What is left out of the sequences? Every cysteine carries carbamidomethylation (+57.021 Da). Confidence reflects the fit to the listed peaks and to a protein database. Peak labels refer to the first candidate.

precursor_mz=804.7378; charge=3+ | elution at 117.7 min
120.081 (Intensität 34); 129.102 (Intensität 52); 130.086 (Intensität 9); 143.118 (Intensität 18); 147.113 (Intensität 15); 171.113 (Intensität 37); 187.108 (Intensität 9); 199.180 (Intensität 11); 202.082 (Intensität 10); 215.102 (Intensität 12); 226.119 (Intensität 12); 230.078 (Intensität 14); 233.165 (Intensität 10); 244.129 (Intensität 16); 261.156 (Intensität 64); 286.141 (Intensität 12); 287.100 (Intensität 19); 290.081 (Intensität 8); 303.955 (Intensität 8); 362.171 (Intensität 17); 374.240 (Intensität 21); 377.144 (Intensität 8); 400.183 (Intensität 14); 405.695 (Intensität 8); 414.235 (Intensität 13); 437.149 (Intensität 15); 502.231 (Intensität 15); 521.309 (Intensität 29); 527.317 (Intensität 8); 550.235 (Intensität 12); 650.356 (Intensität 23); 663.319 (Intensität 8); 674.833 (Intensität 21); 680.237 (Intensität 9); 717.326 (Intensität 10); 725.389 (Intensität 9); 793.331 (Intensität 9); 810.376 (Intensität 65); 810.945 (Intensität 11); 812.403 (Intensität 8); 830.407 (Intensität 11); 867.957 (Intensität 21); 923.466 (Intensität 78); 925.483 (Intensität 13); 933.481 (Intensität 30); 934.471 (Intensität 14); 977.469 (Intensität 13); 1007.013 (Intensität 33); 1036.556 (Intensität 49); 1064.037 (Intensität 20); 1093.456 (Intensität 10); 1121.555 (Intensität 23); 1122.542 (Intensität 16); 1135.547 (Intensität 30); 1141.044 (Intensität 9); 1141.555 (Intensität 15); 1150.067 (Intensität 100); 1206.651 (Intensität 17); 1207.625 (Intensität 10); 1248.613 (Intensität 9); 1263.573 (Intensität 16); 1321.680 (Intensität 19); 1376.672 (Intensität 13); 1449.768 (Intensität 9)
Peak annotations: y1 (147.11) | y2 (261.16) | y3 (374.24) | y4 (521.31) | y5 (650.36) | y6 (810.38) | y6^2+ (405.70) | y7 (923.47) | y8 (1036.56) | y10 (1206.65) | y11 (1321.68) | y12 (1449.77) | y12^2+ (725.39) | y15^2+ (867.96) | y16^2+ (933.48) | y17^2+ (1007.01) | y18^2+ (1064.04) | y19^2+ (1121.56) | y20^2+ (1150.07) | b2 (171.11) | b3 (286.14) | b4 (400.18) | b7 (793.33) | b12 (1263.57) | b13 (1376.67) | y1-18 (129.10) | y1-17 (130.09) | y2-17 (244.13) | y20-18^2+ (1141.04) | y20-17^2+ (1141.56) | a2 (143.12) | int. N(deam)N-28 (202.08) | int. N(deam)N (230.08) | int. GN(deam)N (287.10) | int. CE (290.08) | int. N(deam)NF (377.14) | int. DGLK (414.24) | int. CEF (437.15) | int. LCEF (550.24) | F immonium (120.08)
Putative IDs:
#1 IGN(deam)NFMDGLKDGIILCEFINK, 95%
Molecular formula: C107H170N26O33S2
Error: +2.1 ppm
Explained intensity: 77%
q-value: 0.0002
Neutral mass: 2411.192 Da
Order not shown by the fragments: G8-L9

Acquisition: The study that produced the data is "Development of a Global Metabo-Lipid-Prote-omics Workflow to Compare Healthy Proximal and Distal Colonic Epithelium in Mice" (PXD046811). Material from Mus musculus was analysed. Experimental condition: genotype: wild type; health: healthy. Digest: trypsin. Acquired on Q Exactive HF-X with HCD.